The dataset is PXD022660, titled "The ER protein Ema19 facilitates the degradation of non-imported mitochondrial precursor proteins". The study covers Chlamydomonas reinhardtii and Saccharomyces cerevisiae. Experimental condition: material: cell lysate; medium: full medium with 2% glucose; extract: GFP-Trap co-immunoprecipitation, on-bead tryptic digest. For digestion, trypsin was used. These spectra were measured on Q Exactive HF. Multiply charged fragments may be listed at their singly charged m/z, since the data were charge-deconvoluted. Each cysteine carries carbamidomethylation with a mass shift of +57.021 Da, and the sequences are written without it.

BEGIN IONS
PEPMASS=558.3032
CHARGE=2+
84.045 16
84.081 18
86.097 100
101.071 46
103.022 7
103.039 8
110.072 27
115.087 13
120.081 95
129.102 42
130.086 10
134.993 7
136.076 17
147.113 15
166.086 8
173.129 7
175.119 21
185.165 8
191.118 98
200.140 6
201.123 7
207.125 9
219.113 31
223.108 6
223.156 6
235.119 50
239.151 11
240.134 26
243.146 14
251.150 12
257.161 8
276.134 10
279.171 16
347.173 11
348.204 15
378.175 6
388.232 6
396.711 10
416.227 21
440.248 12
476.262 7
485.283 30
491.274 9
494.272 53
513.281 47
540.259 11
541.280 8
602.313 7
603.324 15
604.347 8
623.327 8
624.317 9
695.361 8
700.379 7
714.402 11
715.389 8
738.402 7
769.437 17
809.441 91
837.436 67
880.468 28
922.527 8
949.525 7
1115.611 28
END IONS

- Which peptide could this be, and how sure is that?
  AFQKQPHIF (confident)

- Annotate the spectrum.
  166.086 [y1]; 279.171 [y2]; 416.227 [y3]; 513.281 [y4]; 769.437 [y6]; 219.113 [b2]; 347.173 [b3]; 603.324 [b5]; 700.379 [b6]; 837.436 [b7]; 624.317 [y5-NH3]; 880.468 [y7-NH3]; 191.118 [a2]; 809.441 [a7]; 207.125 [int. PH-CO]; 223.156 [int. HI-CO]; 235.119 [int. PH]; 251.150 [int. HI]; 257.161 [int. QK]; 276.134 [int. FQ]; 348.204 [int. PHI]; 476.262 [int. QPHI]; 491.274 [int. KQPH]; 84.045 [imm Q-NH3]; 84.081 [imm K-NH3]; 86.097 [imm L/I]; 101.071 [imm Q]; 110.072 [imm H]; 120.081 [imm F]

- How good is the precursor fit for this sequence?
  -0.5 ppm, based on a calculated m/z of 558.3035.

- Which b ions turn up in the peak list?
  b2, b3, b5, b6 and b7.